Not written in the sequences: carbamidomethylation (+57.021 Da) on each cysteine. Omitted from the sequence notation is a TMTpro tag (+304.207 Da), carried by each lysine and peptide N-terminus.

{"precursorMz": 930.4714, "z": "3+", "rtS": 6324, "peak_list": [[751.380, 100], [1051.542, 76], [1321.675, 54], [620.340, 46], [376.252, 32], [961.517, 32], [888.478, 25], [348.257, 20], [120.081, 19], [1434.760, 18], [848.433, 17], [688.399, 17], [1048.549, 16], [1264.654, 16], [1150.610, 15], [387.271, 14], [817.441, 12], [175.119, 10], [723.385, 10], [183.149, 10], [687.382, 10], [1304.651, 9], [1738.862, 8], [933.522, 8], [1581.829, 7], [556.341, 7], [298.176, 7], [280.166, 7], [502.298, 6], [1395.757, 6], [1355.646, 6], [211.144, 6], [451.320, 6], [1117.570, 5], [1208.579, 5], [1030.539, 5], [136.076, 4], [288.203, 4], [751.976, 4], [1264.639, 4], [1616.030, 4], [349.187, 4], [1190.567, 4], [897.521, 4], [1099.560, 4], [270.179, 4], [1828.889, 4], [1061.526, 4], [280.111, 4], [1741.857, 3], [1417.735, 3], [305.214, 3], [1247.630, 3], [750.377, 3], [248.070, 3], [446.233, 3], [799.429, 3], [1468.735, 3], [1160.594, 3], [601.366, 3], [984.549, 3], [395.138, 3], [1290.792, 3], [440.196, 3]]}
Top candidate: APM(ox)MPLSCFLGNVYAESVDVIR
Estimated confidence: 50%
Other candidates: APM(ox)MPLSCFLGNVYAESVDVLR (50%)
Precursor neutral mass: 2788.392 Da
Ions assigned, assuming the first: y1 (175.119); y2 (288.203); y3 (387.271); y4 (502.298); y5 (601.366); y6 (688.399); y7 (817.441); y8 (888.478); y9 (1051.542); y10 (1150.610); y11 (1264.654); y12 (1321.675); y13 (1434.760); y14 (1581.829); y15 (1741.857); y16 (1828.889); b1 (376.252); b3 (620.340); b4 (751.380); b5 (848.433); b6 (961.517); b7 (1048.549); b8 (1208.579); b9 (1355.646); b10 (1468.735); b13 (1738.862); y7-H2O (799.429); y11-NH3 (1247.630); y12-NH3 (1304.651); y13-NH3 (1417.735); b3-CH4SO (556.341); b4-CH4SO (687.382); b6-CH4SO (897.521); b7-CH4SO (984.549); b7-H2O (1030.539); b8-H2O (1190.567); a1 (348.257); a4 (723.385); a6 (933.522); internal-PL-CO (183.149); internal-PL (211.144); internal-SC (248.070); internal-PLS-H2O (280.166); internal-PLS (298.176); internal-SCF (395.138); imm F (120.081); imm Y (136.076); whole tag (305.214)

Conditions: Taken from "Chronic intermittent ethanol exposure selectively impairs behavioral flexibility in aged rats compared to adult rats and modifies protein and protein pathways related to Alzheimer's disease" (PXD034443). The sample derives from Rattus norvegicus. Recorded for this sample: material: hippocampus; time: young adult (8 weeks old at start); tmt mix: ethanol gavage and water gavage rats; fraction: 12. The digesting enzyme was trypsin. Instrument of acquisition: Q Exactive HF.